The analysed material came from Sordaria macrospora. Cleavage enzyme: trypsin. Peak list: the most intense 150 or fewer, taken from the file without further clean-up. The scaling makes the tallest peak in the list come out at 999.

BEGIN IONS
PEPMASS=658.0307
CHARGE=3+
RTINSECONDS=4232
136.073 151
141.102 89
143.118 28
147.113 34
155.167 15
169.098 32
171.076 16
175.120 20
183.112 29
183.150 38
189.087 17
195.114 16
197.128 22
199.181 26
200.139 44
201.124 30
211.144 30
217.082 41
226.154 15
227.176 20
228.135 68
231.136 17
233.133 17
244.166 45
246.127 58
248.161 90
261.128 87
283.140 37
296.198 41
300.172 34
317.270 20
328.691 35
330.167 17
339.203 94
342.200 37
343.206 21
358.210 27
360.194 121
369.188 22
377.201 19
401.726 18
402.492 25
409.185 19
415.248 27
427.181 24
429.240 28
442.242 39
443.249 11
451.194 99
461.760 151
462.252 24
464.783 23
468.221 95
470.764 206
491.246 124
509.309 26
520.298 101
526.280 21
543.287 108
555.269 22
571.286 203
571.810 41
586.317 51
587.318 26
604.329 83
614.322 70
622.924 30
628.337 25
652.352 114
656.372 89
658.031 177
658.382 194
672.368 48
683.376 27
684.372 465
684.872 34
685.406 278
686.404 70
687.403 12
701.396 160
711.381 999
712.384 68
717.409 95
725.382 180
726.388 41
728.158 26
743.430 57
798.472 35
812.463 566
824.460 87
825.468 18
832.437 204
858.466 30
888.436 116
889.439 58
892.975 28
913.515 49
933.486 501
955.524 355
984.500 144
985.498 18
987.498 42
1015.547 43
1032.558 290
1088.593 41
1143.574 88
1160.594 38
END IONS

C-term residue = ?
Lysine, K.

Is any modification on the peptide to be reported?
No, there is none to report.

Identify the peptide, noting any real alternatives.
1. GIRDELKQVTDLLNETK | 0.99

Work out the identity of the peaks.
  143.118 a2
  147.113 y1
  183.112 int VT-H2O
  199.181 int LL-CO
  200.139 int QV-CO
  201.124 int VT
  227.176 int LL
  228.135 int QV
  231.136 y2-NH3
  246.127 y4(2+)
  248.161 y2
  330.167 int TDL
  342.200 int DLL
  377.201 y3
  442.242 b4
  443.249 int TDLL
  461.760 b8-H2O(2+)
  462.252 b8-NH3(2+)
  470.764 b8(2+)
  491.246 y4
  520.298 b9(2+)
  571.286 b5
  571.810 y10-H2O(2+)
  586.317 y5-H2O
  587.318 y5-H2O isotope
  604.329 y5
  628.337 b11(2+)
  652.352 p-NH3(3+)
  656.372 a6
  658.031 p(3+)
  684.372 b6
  701.396 y12(2+)
  717.409 y6
  812.463 b7
  832.437 y7
  892.975 y15-NH3(2+)
  933.486 y8
  1032.558 y9
  1143.574 y10-NH3
Looks chimeric with: TDPIQGLYVC[Carbamidomethyl]LPANANPK (3+, m/z 657.67): b2 217.082, y2 244.166, y3 358.210, y5 543.287, y6 614.322, y7 711.381, b7 725.382, y8 824.460, y9 984.500